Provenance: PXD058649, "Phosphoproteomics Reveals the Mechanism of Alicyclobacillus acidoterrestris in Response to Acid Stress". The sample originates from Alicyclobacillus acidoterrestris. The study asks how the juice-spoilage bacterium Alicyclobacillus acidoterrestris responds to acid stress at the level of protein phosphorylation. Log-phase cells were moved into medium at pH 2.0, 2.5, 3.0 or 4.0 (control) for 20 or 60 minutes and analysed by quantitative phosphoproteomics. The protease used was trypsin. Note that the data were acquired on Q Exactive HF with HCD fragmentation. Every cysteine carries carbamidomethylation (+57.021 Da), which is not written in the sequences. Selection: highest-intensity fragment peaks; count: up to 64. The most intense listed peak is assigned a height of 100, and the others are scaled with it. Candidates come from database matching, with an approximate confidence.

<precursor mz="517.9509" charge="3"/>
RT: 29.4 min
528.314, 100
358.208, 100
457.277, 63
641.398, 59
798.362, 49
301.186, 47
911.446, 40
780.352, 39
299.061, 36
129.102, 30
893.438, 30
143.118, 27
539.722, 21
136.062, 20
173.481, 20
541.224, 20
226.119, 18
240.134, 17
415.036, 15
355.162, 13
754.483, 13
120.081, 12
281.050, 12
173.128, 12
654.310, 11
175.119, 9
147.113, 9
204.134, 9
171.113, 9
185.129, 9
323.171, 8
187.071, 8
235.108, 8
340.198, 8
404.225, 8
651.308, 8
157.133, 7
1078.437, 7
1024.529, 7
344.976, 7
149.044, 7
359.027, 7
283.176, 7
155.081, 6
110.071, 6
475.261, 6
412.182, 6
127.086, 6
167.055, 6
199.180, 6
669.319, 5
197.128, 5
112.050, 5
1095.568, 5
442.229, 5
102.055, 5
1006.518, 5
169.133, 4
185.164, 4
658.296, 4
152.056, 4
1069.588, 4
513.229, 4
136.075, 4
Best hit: EKPQEGEILAVGPGK 0.99
Modifications: none
Elemental formula: C68H114N18O23
Calculated mass: 1550.8304 Da
Bonds covered: 10 of 14
Protein match: Co-chaperonin GroES (groES, T0BUU2)
Location: 32-46
Order taken from the database: E1-Q4, E5-G6
Ion assignments: y6+ = 528.314, y4+ = 358.208, y5+ = 457.277, y7+ = 641.398, b7+ = 798.362, y3+ = 301.186, b8+ = 911.446, b7-H2O+ = 780.352, y1-H2O+ = 129.102, b8-H2O+ = 893.438, int. AV-CO = 143.118, int. PQEGE = 541.224, int. PQ = 226.119, b2-H2O+ = 240.134, int. PQE = 355.162, y8+ = 754.483, int. PQEGEI = 654.310, y1+ = 147.113, y2+ = 204.134, int. AV = 171.113, int. LA = 185.129, int. EG = 187.071, y4-H2O+ = 340.198, b6-H2O+ = 651.308, int. LA-CO = 157.133, b9+ = 1024.529, y3-H2O+ = 283.176, int. GP = 155.081, int. PQEG = 412.182, int. GP-CO = 127.086, b6+ = 669.319, b10+ = 1095.568, a1+ = 102.055, b9-H2O+ = 1006.518, y11+ = 1069.588